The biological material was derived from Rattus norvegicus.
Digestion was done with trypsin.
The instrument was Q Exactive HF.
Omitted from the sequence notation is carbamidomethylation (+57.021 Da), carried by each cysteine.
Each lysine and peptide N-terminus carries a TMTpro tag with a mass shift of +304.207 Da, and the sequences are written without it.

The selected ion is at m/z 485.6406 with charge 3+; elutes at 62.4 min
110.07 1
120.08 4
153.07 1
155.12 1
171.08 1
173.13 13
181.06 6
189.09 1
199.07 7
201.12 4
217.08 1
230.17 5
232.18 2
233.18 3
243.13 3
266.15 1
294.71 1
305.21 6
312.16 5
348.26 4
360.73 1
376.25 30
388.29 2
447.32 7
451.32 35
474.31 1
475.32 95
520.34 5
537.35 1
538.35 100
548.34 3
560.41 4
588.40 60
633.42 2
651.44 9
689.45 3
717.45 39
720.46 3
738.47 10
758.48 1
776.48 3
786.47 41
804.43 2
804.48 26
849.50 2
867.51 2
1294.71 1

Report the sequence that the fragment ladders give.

Since the precursor at m/z 485.6406 has charge 3+, its neutral mass is 1453.900 Da.

y series, C-terminal residue first, counted from water plus a proton (19.018):
y1 451.32: +432.30 = K(+304.21)
y2 538.35: +87.03 = S
y3 651.44: +113.09 = L/I
y4 738.47: +87.03 = S
y5 867.51: +129.04 = E
Interval from the last y ion to the full peptide (MH+): 587.40 = a stretch of undetermined residues

b ladder from the N-terminus, baseline proton = 1.007:
b1 376.25: +375.24 = A with the terminal +304.21
b2 475.32: +99.07 = V
b3 588.40: +113.08 = L/I
b4 717.45: +129.05 = E
b5 804.48: +87.03 = S
Step from the last b ion to MH+ less water: 632.42 = a stretch of undetermined residues

The matched peptide is AVIESLSK, calculated mass 1453.900 Da. Caveat: nothing in these steps tells L from I.

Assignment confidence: firm
Peak labels: SL-CO internal at 173.13, ES-CO internal at 189.09, ES-H2O internal at 199.07, SL internal at 201.12, ES internal at 217.08, IE internal at 243.13, tag ion at 305.21, a(1) at 348.26, y(4)-H2O^2 at 360.73, b(1) at 376.25, a(2) at 447.32, y(1) at 451.32, b(2) at 475.32, y(2)-H2O at 520.34, y(2) at 538.35, a(3) at 560.41, b(3) at 588.40, y(3)-H2O at 633.42, y(3) at 651.44, a(4) at 689.45, b(4) at 717.45, y(4)-H2O at 720.46, y(4) at 738.47, a(5) at 776.48, b(5)-H2O at 786.47, b(5) at 804.48, y(5)-H2O at 849.50, y(5) at 867.51